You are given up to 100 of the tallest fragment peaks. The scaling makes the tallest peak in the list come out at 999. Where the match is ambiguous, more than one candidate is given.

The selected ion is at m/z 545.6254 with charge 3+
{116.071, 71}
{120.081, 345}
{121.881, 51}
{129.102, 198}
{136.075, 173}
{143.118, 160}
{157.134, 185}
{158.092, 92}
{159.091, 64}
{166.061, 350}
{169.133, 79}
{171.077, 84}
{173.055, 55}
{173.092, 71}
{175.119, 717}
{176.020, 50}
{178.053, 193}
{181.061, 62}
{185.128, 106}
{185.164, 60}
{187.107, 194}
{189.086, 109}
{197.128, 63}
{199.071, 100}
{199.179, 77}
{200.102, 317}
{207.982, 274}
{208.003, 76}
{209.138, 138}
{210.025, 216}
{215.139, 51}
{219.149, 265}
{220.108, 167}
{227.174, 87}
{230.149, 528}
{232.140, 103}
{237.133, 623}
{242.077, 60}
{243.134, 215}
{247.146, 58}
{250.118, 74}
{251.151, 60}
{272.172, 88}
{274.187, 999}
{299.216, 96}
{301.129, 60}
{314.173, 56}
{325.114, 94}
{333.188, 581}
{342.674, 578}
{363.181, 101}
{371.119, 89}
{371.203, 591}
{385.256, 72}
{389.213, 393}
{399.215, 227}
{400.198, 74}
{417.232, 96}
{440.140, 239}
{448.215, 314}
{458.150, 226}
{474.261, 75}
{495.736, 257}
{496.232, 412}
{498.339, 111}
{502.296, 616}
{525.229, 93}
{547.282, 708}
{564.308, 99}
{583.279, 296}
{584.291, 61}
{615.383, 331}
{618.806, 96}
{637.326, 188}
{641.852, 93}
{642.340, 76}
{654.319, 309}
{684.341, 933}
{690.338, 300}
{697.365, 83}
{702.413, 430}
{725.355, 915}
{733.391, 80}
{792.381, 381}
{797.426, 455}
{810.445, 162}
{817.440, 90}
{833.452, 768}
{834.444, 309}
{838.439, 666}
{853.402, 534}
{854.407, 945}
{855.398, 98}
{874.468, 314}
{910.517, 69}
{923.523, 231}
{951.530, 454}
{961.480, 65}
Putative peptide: RVDPDAAIIHVDGTR
Confidence: almost certain, 99%
PTMs: none
Monoisotopic mass: 1633.8536 Da
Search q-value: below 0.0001
Organism: Amycolatopsis mediterranei
Precursor neutral mass: 1633.854 Da
Order taken from the database: R1-D3, P4-D5, G13-T14
Marked peaks: 158.092 -> y1-NH3, 175.119 -> y1, 333.188 -> y3, 342.674 -> y6^2, 363.181 -> b7^2, 371.203 -> b3, 399.215 -> y7^2, 448.215 -> y4, 547.282 -> y5, 583.279 -> b5, 654.319 -> b6, 684.341 -> y6, 697.365 -> a7, 725.355 -> b7, 797.426 -> y7, 810.445 -> a8, 838.439 -> b8, 910.517 -> y8, 923.523 -> a9, 951.530 -> b9

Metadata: The sample was obtained from Amycolatopsis mediterranei S699. Conditions of this sample: material: cells. Digest: trypsin. The instrument used was Q Exactive.